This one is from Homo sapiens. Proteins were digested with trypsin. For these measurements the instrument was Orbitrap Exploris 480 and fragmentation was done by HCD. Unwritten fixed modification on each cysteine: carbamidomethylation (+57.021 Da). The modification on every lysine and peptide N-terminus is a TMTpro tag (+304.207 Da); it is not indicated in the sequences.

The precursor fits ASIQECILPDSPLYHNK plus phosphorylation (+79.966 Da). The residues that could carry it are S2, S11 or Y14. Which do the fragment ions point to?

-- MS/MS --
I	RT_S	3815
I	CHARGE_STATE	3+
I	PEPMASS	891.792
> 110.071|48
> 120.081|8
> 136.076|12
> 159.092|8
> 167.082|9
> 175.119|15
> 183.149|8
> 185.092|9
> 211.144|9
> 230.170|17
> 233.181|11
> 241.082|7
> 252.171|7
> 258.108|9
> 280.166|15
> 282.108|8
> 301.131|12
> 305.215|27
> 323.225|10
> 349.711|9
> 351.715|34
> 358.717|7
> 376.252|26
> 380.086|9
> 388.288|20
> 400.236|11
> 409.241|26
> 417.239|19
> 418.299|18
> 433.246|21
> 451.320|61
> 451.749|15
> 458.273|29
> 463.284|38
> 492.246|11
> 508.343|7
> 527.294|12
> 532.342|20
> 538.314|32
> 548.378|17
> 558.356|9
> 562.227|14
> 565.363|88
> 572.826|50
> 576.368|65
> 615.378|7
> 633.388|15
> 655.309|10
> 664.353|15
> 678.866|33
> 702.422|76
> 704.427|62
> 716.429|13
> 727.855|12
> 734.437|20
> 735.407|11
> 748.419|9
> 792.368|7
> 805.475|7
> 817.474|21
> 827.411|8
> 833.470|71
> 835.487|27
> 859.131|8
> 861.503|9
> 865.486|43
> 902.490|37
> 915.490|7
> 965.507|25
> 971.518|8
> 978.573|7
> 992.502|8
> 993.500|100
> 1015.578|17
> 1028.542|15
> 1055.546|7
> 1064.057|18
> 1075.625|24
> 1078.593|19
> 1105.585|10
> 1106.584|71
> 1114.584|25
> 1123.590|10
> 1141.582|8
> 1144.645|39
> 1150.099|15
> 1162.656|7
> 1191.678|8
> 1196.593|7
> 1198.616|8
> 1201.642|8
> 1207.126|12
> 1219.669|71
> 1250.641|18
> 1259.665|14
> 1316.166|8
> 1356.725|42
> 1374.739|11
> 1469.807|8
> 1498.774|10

Result: site S11, ASIQECILPDS[Phospho]PLYHNK. It is S11, and not Y14, that fits y6(2+) at 538.314, y4 at 865.486 and y6 at 1075.625. b5 at 833.470, b6 at 993.500 and b8 at 1219.669 will fit S11 but will not fit S2.

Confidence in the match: 99%
Matched peaks: 451.320 [y1], 565.363 [y2], 702.422 [y3], 351.715 [y3(2+)], 865.486 [y4], 433.246 [y4(2+)], 978.573 [y5], 1075.625 [y6], 538.314 [y6(2+)], 727.855 [y9(2+)], 376.252 [b1], 463.284 [b2], 576.368 [b3], 704.427 [b4], 833.470 [b5], 993.500 [b6], 1106.584 [b7], 1219.669 [b8], 1144.645 [y7-98], 572.826 [y7-98(2+)], 1259.665 [y8-98], 1356.725 [y9-98], 678.866 [y9-98(2+)], 1469.807 [y10-98], 735.407 [y10-98(2+)], 558.356 [b3-18], 548.378 [a3], 805.475 [a5], 965.507 [a6], 1078.593 [a7], 1191.678 [a8], 859.131 [p-98(3+)], 183.149 [int(LP-28)], 211.144 [int(LP)], 258.108 [int(QE)], 301.131 [int(YH)], 380.086 [int(PDS[Phospho])], 110.071 [imm H], 136.076 [imm Y], 305.215 [cleaved tag]